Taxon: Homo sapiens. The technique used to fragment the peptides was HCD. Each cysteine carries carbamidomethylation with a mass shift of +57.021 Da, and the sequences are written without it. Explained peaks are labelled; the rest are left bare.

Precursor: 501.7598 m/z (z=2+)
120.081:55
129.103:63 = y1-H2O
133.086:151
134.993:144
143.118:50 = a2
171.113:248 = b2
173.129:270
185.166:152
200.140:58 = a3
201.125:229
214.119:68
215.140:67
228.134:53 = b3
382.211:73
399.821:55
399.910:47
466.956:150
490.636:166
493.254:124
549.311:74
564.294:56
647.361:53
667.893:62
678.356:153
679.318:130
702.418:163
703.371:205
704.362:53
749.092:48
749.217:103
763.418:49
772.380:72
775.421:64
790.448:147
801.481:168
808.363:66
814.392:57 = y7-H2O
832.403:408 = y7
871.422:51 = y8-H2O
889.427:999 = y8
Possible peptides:
#1 LGGPEMRN(+0.98)K (0.35)
Neutral mass: 1001.505 Da